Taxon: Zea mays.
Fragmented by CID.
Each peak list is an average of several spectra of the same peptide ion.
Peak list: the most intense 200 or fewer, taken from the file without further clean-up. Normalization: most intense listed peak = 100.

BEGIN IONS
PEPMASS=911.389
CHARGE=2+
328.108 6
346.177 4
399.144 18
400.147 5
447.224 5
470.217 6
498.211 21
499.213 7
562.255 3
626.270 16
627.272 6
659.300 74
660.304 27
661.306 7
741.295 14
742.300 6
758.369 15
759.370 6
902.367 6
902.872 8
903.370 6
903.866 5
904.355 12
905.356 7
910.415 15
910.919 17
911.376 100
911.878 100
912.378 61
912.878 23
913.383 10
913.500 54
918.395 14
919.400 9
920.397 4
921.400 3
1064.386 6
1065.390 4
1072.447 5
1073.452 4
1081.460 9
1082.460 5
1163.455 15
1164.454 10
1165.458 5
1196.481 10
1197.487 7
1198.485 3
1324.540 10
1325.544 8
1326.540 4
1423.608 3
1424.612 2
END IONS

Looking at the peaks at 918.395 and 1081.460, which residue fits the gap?
A gap of 163.065 fits tyrosine (Y), residue mass 163.063.

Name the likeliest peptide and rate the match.
1. DPDAVQDYC(+57.02)VPDTGGGR (99%)

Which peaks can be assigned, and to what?
p^2+ iso1: 911.88
p^2+: 911.38
y7: 659.30
p^2+ iso2: 912.38
y7 iso1: 660.30
p^2+ iso3: 912.88
b5: 498.21
b4: 399.14
b6: 626.27
b10: 1163.46
y8: 758.37
y9: 918.40
b7: 741.30
b8: 904.36
y12: 1324.54
b10 iso1: 1164.45
y11: 1196.48
y9 iso1: 919.40
y10: 1081.46
y12 iso1: 1325.54
p-NH3^2+: 902.87
b5 iso1: 499.21
y11 iso1: 1197.49
y7 iso2: 661.31
b8 iso1: 905.36
p-H2O^2+: 902.37
y8 iso1: 759.37
b3: 328.11
b9: 1064.39
b7 iso1: 742.30
b6 iso1: 627.27
a5: 470.22
p-NH3^2+ iso1: 903.37
y5: 447.22
y10 iso1: 1082.46
p-NH3^2+ iso2: 903.87
b4 iso1: 400.15
b10 iso2: 1165.46
y4: 346.18
y9 iso2: 920.40
b9 iso1: 1065.39
y12 iso2: 1326.54
y11 iso2: 1198.49
y13: 1423.61
y9 iso3: 921.40
y6: 562.26
y13 iso1: 1424.61